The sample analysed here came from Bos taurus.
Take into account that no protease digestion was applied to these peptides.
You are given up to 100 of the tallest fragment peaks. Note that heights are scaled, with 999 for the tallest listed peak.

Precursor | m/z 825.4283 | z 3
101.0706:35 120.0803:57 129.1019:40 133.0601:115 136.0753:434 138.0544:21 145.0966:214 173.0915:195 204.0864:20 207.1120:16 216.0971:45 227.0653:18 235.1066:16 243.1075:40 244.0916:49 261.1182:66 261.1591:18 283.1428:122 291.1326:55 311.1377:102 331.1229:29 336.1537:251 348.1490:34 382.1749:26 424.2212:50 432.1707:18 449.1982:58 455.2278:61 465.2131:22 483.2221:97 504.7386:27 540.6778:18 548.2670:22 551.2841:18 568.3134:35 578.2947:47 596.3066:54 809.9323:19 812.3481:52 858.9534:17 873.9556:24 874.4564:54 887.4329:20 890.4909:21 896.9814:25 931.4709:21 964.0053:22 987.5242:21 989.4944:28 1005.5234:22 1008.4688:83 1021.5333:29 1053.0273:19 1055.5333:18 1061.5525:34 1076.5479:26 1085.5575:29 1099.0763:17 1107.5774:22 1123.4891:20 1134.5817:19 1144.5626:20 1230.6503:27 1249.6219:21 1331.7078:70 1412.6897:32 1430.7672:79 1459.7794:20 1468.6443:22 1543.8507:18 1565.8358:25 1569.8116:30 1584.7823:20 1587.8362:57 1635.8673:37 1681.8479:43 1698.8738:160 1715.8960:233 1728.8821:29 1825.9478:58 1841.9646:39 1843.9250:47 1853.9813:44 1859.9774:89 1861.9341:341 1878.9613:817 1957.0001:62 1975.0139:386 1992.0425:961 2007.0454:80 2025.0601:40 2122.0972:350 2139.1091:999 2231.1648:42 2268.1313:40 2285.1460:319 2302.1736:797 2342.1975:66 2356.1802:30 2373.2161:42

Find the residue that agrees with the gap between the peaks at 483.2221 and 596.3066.
gap=113.0845; residue=leucine or isoleucine (L/I); residue mass=113.0841

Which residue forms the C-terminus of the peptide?
N = asparagine.

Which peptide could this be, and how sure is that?
TAYFLYQQQGRLDKLTVTSQN
Confidence: 99%

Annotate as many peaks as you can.
133.06 -> y1+, 261.12 -> y2+, 348.15 -> y3+, 449.20 -> y4+, 548.27 -> y5+, 890.49 -> y8+, 1005.52 -> y9+, 1459.78 -> y13+, 1587.84 -> y14+, 1715.90 -> y15+, 1878.96 -> y16+, 1992.04 -> y17+, 2139.11 -> y18+, 2302.17 -> y19+, 2373.22 -> y20+, 173.09 -> b2+, 336.15 -> b3+, 483.22 -> b4+, 596.31 -> b5+, 887.43 -> b7+, 1584.78 -> b13+, 1825.95 -> b15+, 964.01 -> b16++, 1107.58 -> b19++, 2342.20 -> b20+, 243.11 -> y2-H2O+, 244.09 -> y2-NH3+, 331.12 -> y3-NH3+, 432.17 -> y4-NH3+, 551.28 -> y10-NH3++, 1569.81 -> y14-H2O+, 1698.87 -> y15-NH3+, 1861.93 -> y16-NH3+, 931.47 -> y16-NH3++, 1975.01 -> y17-NH3+, 2122.10 -> y18-NH3+, 1061.55 -> y18-NH3++, 2285.15 -> y19-NH3+, 2356.18 -> y20-NH3+, 465.21 -> b4-H2O+, 578.29 -> b5-H2O+, 145.10 -> a2+, 455.23 -> a4+, 568.31 -> a5+, 207.11 -> internal-AY-CO, 216.10 -> internal-SQ, 235.11 -> internal-AY, 261.16 -> internal-FL, 283.14 -> internal-YF-CO, 311.14 -> internal-YF, 382.17 -> internal-AYF, 424.22 -> internal-YFL, 101.07 -> Imm-Q, 120.08 -> Imm-F, 136.08 -> Imm-Y

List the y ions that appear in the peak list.
y1, y2, y3, y4, y5, y8, y9, y13, y14, y15, y16, y17, y18, y19 and y20.

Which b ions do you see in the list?
b2, b3, b4, b5, b7, b13, b15, b16, b19 and b20.